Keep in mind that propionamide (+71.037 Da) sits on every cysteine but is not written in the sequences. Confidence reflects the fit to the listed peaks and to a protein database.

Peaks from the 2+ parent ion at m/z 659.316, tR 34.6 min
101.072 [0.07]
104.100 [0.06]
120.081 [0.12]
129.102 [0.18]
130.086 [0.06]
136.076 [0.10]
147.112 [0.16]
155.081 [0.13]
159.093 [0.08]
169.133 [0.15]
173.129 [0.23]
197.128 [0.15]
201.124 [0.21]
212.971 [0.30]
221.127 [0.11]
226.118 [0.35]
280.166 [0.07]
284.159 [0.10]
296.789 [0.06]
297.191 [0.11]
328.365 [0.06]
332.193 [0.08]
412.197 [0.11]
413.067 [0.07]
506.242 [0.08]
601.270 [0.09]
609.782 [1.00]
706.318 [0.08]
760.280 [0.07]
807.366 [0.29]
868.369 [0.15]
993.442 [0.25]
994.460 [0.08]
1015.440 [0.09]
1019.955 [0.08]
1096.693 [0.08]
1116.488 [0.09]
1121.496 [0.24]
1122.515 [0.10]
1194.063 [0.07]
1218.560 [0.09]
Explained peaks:
y_11 2+ 609.782
int PGA 226.118
y_7 807.366
y_8 993.442
y_10 1121.496
y_1-H2O 129.102
y_1 147.112
b_2 197.128
a_2 169.133
int PG 155.081
int PGAW 412.197
y_11 1218.560
y_11-NH3 2+ 601.270
y_6 706.318
y_4 506.242
immonium W 159.093
y_3 332.193
immonium Q 101.072
y_1-NH3 130.086
Candidate: VPGAWTEACGQK
Confidence: very strong, 99%
Alternative assignments: none
Mods: only the fixed ones
Calculated monoisotopic mass: 1316.6183 Da
Bond coverage: 8 of 11
Organism: Bos taurus
Neutral mass: 1316.617 Da

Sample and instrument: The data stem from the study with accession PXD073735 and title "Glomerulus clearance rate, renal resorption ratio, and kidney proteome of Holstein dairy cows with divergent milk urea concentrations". Species sampled: Bos taurus. Sample conditions: strain: German Holstein; material: kidney cortex and medulla; medium: total mixed ration, 15% crude protein. Proteins were cut into peptides with trypsin. Instrument: Q Exactive HF.